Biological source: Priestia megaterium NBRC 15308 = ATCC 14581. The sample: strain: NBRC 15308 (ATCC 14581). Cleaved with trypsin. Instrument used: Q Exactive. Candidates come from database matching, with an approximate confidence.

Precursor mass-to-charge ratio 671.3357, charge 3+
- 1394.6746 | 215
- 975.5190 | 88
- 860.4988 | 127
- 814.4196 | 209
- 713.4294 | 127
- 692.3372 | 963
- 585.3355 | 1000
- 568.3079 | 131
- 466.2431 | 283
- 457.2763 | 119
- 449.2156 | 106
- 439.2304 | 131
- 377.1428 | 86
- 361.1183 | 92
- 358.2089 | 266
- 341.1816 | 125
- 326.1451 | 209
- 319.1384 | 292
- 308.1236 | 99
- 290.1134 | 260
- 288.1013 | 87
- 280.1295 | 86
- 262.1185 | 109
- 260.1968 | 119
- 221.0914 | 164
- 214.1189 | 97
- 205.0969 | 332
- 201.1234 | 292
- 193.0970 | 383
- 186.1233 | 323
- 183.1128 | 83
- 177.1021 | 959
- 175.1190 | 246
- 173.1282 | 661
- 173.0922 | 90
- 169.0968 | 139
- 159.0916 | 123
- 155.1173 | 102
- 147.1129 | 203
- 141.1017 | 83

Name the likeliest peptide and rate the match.
GFNVTVSSMNDFKPNNLK
Posterior probability: 0.99
Other contenders: none

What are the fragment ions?
m/z 147.1129: y1
m/z 260.1968: y2
m/z 585.3355: y5
m/z 713.4294: y6
m/z 860.4988: y7
m/z 975.5190: y8
m/z 1394.6746: y12
m/z 205.0969: b2
m/z 319.1384: b3
m/z 568.3079: y5-NH3
m/z 177.1021: a2
m/z 326.1451: PNN internal
m/z 361.1183: MND internal
m/z 377.1428: NDF internal
m/z 439.2304: PNNL internal

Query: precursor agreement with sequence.
Compared with the calculated m/z (671.3350), the error amounts to +1.0 ppm.

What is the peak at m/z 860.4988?
The m/z 860.4988 peak is y7, meaning the last 7 residues (FKPNNLK), charge 1+.

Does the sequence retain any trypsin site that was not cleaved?
None were missed.